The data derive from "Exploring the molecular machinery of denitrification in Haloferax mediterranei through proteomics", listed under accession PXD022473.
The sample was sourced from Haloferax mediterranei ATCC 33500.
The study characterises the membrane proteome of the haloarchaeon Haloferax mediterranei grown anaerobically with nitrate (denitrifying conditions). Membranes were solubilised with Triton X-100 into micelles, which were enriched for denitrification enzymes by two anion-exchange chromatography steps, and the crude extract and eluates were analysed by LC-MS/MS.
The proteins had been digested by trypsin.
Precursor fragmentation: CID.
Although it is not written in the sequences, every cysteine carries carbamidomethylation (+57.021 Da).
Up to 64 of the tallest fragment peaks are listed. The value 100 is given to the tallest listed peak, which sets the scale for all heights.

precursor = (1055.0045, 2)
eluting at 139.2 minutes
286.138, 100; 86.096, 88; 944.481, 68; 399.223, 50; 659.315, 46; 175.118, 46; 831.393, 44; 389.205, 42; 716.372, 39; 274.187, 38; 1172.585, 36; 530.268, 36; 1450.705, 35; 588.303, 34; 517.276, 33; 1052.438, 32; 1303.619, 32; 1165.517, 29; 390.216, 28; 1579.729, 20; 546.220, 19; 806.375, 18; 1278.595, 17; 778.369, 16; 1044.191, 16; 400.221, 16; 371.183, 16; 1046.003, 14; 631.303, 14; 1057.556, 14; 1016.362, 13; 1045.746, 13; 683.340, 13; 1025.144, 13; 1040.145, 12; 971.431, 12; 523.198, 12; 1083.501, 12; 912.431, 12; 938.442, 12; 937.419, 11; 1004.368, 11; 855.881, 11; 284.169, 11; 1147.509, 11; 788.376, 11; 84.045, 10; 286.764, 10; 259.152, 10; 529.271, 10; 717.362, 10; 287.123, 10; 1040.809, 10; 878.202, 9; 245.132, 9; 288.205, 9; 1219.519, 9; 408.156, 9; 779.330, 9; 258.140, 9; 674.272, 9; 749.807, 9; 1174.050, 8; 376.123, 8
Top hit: DGLIMEFMDILDQAQDVR (confidence 0.99)
Modified residues: none
Molecular formula: C90H145N23O31S2
Mass error: +1.2 ppm
Explained intensity: 69%
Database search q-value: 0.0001
From protein: A-type ATP synthase subunit D (atpD, I3R1D4)
Position in protein: 34-51
Organism: Haloferax mediterranei
Precursor neutral mass: 2107.994 Da
Peak identities: 175.118 = y_1; 274.187 = y_2; 517.276 = y_4; 588.303 = y_5; 716.372 = y_6; 831.393 = y_7; 944.481 = y_8; 1057.556 = y_9; 1172.585 = y_10; 1303.619 = y_11; 1450.705 = y_12; 1579.729 = y_13; 855.881 = y_14++; 912.431 = y_15++; 286.138 = b_3; 399.223 = b_4; 530.268 = b_5; 659.315 = b_6; 806.375 = b_7; 937.419 = b_8; 1052.438 = b_9; 1165.517 = b_10; 1278.595 = b_11; 788.376 = b_7-H2O; 1147.509 = b_10-H2O; 258.140 = a_3; 1046.003 = precursor-H2O++; 245.132 = internal IM; 408.156 = internal MEF; 84.045 = imm. E-H2O; 86.096 = imm. L/I